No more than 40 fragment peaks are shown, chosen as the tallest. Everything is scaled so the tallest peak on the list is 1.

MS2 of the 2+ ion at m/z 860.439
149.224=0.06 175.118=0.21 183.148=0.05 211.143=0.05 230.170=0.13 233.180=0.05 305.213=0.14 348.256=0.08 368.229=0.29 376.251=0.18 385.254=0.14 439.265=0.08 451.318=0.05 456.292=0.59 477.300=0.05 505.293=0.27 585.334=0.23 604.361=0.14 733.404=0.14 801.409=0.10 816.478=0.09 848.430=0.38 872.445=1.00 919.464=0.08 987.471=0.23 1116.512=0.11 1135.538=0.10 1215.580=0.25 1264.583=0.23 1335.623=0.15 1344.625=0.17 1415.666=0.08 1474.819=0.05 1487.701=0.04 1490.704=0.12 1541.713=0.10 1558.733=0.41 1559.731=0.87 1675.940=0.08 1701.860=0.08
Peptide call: [TMTpro]-AEVEDASEEAPLR, probability 99%
Modified residues: a TMTpro tag on the N-terminus
Formula: C66[13C]7H119N17[15N]2O28
Intensity explained: 71%
Bonds covered: 10 of 12
Species: Mus musculus
Measured neutral mass: 1718.863 Da
Peak labels: 175.118 = y1; 183.148 = PL-CO internal; 211.143 = PL internal; 305.213 = intact tag; 348.256 = a1; 368.229 = y3-NH3; 376.251 = b1; 385.254 = y3; 439.265 = y4-NH3; 456.292 = y4; 477.300 = a2; 505.293 = b2; 585.334 = y5; 604.361 = b3; 733.404 = b4; 801.409 = y7; 848.430 = b5; 872.445 = y8; 919.464 = b6; 987.471 = y9; 1116.512 = y10; 1135.538 = b8; 1215.580 = y11; 1264.583 = b9; 1335.623 = b10; 1344.625 = y12

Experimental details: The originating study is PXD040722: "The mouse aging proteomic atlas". Taxon: Mus musculus. Sample conditions: strain: C57BL/6J; genotype: wild type; mixed in run: ages 6, 15, 24 and 30 months. Proteins were subjected to digestion with trypsin. Data were collected on Orbitrap Fusion Lumos.